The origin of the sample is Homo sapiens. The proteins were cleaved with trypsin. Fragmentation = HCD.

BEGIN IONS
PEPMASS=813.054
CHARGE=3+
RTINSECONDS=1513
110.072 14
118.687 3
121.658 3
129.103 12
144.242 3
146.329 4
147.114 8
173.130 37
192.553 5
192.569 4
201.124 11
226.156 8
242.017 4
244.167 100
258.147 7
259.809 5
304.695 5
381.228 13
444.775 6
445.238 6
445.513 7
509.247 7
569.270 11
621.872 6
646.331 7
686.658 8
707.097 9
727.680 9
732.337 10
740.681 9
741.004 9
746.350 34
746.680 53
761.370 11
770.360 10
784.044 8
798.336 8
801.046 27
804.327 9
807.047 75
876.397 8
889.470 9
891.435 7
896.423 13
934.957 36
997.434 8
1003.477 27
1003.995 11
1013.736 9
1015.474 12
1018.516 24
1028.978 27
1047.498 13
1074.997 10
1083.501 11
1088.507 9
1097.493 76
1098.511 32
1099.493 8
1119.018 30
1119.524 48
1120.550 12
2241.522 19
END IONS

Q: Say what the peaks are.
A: 110.07 [imm H]; 129.10 [y1-H2O]; 147.11 [y1]; 173.13 [a2]; 201.12 [b2]; 226.16 [y2-H2O]; 244.17 [y2]; 258.15 [b3]; 381.23 [y3]; 445.24 [y7²⁺]; 509.25 [KDQH internal]; 569.27 [b6]; 746.35 [y21³⁺]; 746.68 [y21³⁺ isotope]; 761.37 [y6]; 770.36 [b8]; 784.04 [y22³⁺]; 807.05 [precursor-H2O³⁺]; 889.47 [y7]; 891.44 [y16²⁺]; 896.42 [b18²⁺]; 934.96 [y17²⁺]; 1003.48 [y18²⁺]; 1018.52 [y8]; 1028.98 [b20²⁺]; 1088.51 [b21-H2O²⁺]; 1097.49 [b21²⁺]; 1119.02 [y21²⁺]; 1119.52 [y21²⁺ isotope]

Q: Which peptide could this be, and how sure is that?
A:
1) SLGSSHSNSSSSSLTEKDQHHPK (confidence 99%)